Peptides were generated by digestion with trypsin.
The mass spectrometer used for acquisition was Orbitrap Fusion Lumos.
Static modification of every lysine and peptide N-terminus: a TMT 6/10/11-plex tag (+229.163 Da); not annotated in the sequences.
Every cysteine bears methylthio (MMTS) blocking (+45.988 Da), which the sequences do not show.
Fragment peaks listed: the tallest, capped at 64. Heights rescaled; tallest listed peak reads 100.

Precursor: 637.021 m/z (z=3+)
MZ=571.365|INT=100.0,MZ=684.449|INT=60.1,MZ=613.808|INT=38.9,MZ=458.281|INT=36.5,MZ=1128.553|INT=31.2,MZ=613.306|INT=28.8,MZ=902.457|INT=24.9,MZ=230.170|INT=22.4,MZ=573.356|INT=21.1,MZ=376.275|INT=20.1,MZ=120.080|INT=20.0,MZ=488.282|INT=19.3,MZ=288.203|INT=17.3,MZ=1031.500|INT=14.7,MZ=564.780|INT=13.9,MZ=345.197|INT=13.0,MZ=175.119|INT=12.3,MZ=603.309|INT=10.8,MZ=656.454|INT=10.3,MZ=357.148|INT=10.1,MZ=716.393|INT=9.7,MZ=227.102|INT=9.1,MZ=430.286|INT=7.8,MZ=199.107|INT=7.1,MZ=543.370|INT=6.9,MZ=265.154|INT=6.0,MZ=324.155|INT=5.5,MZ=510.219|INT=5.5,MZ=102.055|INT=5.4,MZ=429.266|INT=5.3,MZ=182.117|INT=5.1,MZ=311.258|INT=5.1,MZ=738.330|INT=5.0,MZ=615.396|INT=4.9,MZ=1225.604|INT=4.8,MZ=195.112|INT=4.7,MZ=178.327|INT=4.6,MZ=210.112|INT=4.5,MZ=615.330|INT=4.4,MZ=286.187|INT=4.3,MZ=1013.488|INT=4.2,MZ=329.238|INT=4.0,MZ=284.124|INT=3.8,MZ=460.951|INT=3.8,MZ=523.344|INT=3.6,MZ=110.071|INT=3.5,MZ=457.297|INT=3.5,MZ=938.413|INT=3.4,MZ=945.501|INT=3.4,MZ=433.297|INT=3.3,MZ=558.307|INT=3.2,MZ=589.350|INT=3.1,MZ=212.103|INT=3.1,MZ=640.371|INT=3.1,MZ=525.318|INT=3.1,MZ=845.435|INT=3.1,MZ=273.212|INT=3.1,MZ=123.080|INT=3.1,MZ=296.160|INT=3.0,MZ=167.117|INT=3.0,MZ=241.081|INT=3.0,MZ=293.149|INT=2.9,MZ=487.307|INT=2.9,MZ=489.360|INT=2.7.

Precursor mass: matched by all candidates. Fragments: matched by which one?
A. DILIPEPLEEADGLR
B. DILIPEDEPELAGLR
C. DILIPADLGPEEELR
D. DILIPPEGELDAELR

Result: D, DILIPPEGELDAELR.

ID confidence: 99%
Fragment matches: b3 at 571.365, b4 at 684.449, y11^2+i at 613.808, b2 at 458.281, y10 at 1128.553, y11^2 at 613.306, y8 at 902.457, tag ion at 230.170, y4 at 488.282, y2 at 288.203, y9 at 1031.500, y10^2 at 564.780, b1 at 345.197, y1 at 175.119, y5 at 603.309, a4 at 656.454, y6 at 716.393, internal-PE at 227.102, a2 at 430.286, internal-PE-28 at 199.107, a3 at 543.370, internal-PPE at 324.155, internal-PPEGE at 510.219, immonium E at 102.055, y11 at 1225.604, internal-PP at 195.112, y9-18 at 1013.488, internal-PEG at 284.124, y7 at 845.435, internal-PP-28 at 167.117, y5-18^2 at 293.149